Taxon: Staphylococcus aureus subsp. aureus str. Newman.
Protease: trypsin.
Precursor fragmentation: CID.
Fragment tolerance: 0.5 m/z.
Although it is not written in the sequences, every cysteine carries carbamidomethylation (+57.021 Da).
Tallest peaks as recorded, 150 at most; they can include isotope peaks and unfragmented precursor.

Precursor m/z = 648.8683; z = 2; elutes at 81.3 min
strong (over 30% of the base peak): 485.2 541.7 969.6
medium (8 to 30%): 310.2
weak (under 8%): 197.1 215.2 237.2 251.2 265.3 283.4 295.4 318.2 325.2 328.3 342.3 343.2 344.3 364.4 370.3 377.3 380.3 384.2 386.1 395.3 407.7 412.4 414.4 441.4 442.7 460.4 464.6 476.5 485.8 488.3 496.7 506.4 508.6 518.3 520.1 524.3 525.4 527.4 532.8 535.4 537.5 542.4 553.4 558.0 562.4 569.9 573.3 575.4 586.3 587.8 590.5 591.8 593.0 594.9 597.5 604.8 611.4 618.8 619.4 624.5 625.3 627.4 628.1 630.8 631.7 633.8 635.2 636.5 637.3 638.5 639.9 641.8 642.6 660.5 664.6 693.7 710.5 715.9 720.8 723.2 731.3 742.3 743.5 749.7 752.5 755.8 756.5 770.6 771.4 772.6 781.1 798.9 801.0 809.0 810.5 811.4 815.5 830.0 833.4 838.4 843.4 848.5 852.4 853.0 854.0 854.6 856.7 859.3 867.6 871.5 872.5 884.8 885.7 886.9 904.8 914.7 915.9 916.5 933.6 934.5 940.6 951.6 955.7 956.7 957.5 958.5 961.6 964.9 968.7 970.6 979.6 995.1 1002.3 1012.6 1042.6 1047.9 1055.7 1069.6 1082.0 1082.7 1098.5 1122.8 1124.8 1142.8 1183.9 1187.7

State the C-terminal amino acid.
Lysine, written K.

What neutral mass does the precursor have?
The value is 1295.722 Da, the product of (m/z − 1.00728) and 2.

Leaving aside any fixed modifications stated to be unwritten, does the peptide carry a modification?
Yes. Mods: a heavy SILAC label on K11.

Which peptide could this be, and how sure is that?
#1 LTIPTEPNLYK[Label:13C(6)15N(2)]: 0.99

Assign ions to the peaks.
969.6 is y8, 485.2 is y8^2, 541.7 is y9^2, 310.2 is b3-H2O, 1082.7 is y9, 639.9 is parent-H2O^2, 872.5 is y7, 970.6 is y8 M+1